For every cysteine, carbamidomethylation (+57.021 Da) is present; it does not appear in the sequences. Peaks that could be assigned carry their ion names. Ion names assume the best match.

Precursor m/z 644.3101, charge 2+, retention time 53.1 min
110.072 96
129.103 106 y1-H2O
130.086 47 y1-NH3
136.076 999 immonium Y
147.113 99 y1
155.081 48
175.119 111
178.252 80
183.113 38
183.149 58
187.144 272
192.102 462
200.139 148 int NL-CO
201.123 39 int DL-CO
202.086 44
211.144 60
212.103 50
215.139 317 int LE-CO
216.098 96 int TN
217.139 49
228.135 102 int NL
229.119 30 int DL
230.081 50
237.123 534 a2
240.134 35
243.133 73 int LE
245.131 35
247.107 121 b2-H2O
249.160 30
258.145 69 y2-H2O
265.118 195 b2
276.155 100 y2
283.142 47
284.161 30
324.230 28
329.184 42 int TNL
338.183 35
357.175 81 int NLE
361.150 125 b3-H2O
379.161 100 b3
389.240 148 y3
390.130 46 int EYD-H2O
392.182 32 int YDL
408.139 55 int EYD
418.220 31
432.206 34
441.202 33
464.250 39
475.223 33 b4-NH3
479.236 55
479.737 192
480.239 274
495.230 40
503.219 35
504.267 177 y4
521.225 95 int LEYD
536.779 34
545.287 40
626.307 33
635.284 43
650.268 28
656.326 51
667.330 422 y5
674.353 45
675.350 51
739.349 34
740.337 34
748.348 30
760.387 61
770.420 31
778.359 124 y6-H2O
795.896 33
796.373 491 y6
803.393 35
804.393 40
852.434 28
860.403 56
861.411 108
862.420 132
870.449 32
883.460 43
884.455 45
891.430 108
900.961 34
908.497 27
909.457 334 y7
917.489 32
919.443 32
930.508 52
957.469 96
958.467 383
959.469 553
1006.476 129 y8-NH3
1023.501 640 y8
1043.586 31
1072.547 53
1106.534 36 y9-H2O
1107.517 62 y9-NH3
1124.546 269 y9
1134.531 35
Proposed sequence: YTNLEYDLEK (confidence 0.99)
Mods: none
Formula: C58H86N12O21
Error: +2.0 ppm
Explained intensity: 57%
Cleavages seen: 9 of 9
From protein: L-seryl-tRNA(Sec) selenium transferase (selA, Q2RFK3)
Location: 112-121
Protein's organism: Moorella thermoacetica
Measured neutral mass: 1286.606 Da
Residues the ladder does not order: none

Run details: In terms of species, the sample is from Moorella thermoacetica ATCC 39073. Recorded for this sample: strain: ATCC 39073. The peptides result from digestion with trypsin. Tandem mass spectra were obtained on Orbitrap Fusion Lumos by means of HCD fragmentation.